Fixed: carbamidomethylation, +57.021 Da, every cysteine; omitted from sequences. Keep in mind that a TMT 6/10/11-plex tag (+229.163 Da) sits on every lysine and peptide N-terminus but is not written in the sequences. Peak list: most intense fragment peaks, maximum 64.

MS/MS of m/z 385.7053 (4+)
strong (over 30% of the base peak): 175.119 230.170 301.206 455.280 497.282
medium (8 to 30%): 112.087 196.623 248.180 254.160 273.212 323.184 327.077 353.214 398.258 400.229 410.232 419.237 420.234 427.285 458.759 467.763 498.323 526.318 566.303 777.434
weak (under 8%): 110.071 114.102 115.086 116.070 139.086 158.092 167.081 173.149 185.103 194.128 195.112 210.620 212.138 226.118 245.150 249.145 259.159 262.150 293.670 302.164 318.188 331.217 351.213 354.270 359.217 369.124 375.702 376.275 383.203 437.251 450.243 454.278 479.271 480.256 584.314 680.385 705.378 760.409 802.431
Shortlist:
* APGAPPRS(+79.97)PPQR: high, 99%
Modifications: phosphorylation on S8 | Formula: C61[13C]4H108N20[15N]O20P | Calculated monoisotopic mass: 1538.7922 Da | Error: -0.0 ppm | Cleavages seen: 7 of 11 | Protein: Isoform 3 of Na(+)/H(+) exchange regulatory cofactor NHE-RF2 (NHERF2, Q15599-3) | Taxon: Homo sapiens | Measured neutral mass: 1538.792 Da | Residues whose order the peaks leave open: P5-S8, P10-Q11
Peak labels:
y1 175.119
y3 400.229
y4 497.282
y4++ 249.145
b1 301.206
b2 398.258
b3 455.280
b4 526.318
y1-NH3 158.092
y3-NH3 383.203
y4-H2O 479.271
y4-NH3 480.256
y5-H3PO4 566.303
y7-H3PO4++ 410.232
y8-H3PO4++ 458.759
a1 273.212
a3 427.285
a4 498.323
internal-PP 195.112
internal-PQ 226.118
internal-PR 254.160
internal-PPR 351.213
immonium R-NH3 112.087
tag ion 230.170

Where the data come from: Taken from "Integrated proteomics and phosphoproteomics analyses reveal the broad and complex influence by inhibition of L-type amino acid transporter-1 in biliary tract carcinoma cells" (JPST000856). The analysed material came from Homo sapiens. Proteolysis: trypsin. Recorded on Q Exactive.